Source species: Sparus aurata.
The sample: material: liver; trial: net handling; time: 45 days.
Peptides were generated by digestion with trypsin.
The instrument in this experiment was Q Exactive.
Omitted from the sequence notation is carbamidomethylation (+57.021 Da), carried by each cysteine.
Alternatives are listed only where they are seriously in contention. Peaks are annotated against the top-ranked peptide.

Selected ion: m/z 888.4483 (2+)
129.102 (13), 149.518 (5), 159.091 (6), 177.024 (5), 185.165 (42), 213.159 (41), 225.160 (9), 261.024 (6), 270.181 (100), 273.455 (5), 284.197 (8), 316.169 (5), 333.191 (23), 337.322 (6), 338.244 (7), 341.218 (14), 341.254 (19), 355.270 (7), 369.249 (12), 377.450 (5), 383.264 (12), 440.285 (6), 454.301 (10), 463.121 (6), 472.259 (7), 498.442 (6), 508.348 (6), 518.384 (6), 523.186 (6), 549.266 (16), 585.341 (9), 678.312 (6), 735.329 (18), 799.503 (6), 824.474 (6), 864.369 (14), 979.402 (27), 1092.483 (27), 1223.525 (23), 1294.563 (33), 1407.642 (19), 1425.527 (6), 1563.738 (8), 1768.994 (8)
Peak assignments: 333.19: y2 | 549.27: y4 | 678.31: y5 | 735.33: y6 | 864.37: y7 | 979.40: y8 | 1092.48: y9 | 1223.53: y10 | 1294.56: y11 | 1407.64: y12 | 1563.74: y14 | 213.16: b2 | 270.18: b3 | 369.25: b4 | 129.10: y1-H2O | 316.17: y2-NH3 | 185.17: a2 | 341.25: a4 | 284.20: int. VLA | 341.22: int. GVLA | 383.26: int. LGVL | 159.09: imm(W)
Rank 1: VLGVLAMIDEGETDWK
Estimated probability: 99%
Other candidates: -
Chemical formula: C79H126N18O26S; Calculated mass: 1774.8811 Da; Precursor mass error: +0.5 ppm; Matched intensity: 77%; Cleavages seen: 12 of 15; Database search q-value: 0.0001; Measured neutral mass: 1774.882 Da